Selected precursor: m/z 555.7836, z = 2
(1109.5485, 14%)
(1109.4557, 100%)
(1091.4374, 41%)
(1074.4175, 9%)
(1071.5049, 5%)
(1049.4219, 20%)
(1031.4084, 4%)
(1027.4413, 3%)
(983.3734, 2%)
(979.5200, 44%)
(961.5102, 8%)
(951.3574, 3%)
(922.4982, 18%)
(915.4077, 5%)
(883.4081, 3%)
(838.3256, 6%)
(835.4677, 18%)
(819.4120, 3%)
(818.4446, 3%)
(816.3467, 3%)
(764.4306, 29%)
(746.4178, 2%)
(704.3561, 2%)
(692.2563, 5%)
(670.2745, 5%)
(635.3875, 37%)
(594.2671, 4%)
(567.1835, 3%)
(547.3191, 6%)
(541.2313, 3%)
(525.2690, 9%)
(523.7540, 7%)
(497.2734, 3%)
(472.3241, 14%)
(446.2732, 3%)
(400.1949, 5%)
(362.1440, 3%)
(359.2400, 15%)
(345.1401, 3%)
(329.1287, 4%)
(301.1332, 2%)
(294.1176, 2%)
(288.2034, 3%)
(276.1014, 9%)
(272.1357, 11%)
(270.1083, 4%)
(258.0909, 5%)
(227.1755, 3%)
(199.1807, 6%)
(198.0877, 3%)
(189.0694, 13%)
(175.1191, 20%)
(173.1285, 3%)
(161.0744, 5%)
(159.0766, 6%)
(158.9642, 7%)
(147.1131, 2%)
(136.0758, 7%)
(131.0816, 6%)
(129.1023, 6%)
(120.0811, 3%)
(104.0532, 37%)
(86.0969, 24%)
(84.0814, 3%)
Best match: MGSAEYIAIR - 0.99
Mods: none; Calculated mass: 1109.5539 Da; Precursor mass error: -1.2 ppm; Backbone bonds with an ion: 9 of 9; Protein: DUF1616 domain-containing protein (NCAV_0610, A0A2K5AQ73); Location: 85-94; Organism: Candidatus Nitrosocaldus; Residues the ladder does not order: none
What each peak is:
175.1191	y1+
288.2034	y2+
359.2400	y3+
472.3241	y4+
635.3875	y5+
764.4306	y6+
835.4677	y7+
922.4982	y8+
979.5200	y9+
189.0694	b2+
276.1014	b3+
746.4178	y6-H2O+
818.4446	y7-NH3+
961.5102	y9-H2O+
258.0909	b3-H2O+
329.1287	b4-H2O+
161.0744	a2+
131.0816	internal SA-CO
159.0766	internal SA
345.1401	internal GSAE
86.0969	imm. L/I
104.0532	imm. M
136.0758	imm. Y

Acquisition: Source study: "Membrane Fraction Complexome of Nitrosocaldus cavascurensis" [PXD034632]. Derived from Candidatus Nitrosocaldus cavascurensis. Conditions of this sample: material: cell membrane fraction; medium: freshwater medium with 1 mM ammonium chloride and 1 mM pyruvate; setting: bioreactor batch culture at 68 °C, pH 7.0; extract: n-dodecyl-beta-D-maltoside solubilized membrane proteins, blue-native PAGE gel bands. Peptides were generated by digestion with trypsin. The experiment used Q Exactive HF as its mass spectrometer. Multiply charged fragments may be listed at their singly charged m/z, since the data were charge-deconvoluted.